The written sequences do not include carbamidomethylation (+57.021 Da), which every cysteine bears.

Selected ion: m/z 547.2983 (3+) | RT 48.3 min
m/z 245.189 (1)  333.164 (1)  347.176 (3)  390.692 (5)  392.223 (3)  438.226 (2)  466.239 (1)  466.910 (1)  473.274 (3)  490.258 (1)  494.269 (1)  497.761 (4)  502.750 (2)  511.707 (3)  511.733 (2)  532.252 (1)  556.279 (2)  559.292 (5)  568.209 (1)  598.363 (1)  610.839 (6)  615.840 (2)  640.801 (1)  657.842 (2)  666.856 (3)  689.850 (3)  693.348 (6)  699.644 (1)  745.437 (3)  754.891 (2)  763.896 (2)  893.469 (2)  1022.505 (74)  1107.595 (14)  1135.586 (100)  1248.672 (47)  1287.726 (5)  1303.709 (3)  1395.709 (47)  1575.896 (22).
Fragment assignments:
- y2, 245.19
- b6++, 347.18
- b7++, 390.69
- y3, 392.22
- b8-H2O++, 438.23
- int(QHSL), 466.24
- b9-H2O++, 502.75
- b10-H2O++, 559.29
- b11-H2O++, 615.84
- b12-NH3++, 689.85
- b6, 693.35
- b8, 893.47
- b9, 1022.51
- a10, 1107.60
- b10, 1135.59
- b11, 1248.67
- b12, 1395.71
Best candidate: VDRGQHSLEIIM(+15.99)LL (confidence 0.99)
Modifications: oxidation on M12 | Theoretical neutral mass: 1638.8763 Da | Explained intensity: 81% | Backbone bonds with an ion: 7 of 13 | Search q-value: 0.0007

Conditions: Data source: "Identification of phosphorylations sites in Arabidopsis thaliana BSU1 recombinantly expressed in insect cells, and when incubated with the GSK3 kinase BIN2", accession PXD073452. Sample source (organism): Arabidopsis thaliana. Proteolysis was carried out with chymotrypsin.